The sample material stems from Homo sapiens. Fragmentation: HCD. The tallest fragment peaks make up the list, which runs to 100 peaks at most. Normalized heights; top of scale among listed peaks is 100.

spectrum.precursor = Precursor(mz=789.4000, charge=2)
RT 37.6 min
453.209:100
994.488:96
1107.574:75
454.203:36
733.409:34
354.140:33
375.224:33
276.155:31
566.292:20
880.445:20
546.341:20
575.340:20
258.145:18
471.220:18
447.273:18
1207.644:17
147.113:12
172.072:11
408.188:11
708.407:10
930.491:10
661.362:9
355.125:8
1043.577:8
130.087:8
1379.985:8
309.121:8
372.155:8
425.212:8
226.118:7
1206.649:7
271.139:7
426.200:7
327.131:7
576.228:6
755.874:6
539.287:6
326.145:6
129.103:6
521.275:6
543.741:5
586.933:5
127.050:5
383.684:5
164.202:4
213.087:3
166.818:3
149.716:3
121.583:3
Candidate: EAGNVLNM(ox)GTSIVEK [confident]
Modified residues: oxidation on M8; Chemical formula: C65H112N18O25S; Calculated mass: 1576.7767 Da; Intensity explained: 72%; Source protein: Beta,beta-carotene 15,15'-dioxygenase (BCO1, Q9HAY6); Residues: 177-191; Protein's organism: Homo sapiens; Precursor neutral mass: 1576.785 Da; Order not shown by the fragments: E1-N4, G9-T10, S11-I12
Fragment annotation: y1 147.113, y2 276.155, y3 375.224, y5 575.340, y7 733.409, y8 880.445, y9 994.488, y10 1107.574, y11 1206.649, b4 372.155, b5 471.220, y1-H2O 129.103, y1-NH3 130.087, y2-H2O 258.145, y9-CH4SO 930.491, y10-CH4SO 1043.577, b4-H2O 354.140, b4-NH3 355.125, b5-H2O 453.209, b6-H2O 566.292, internal-GN 172.072, internal-GNV 271.139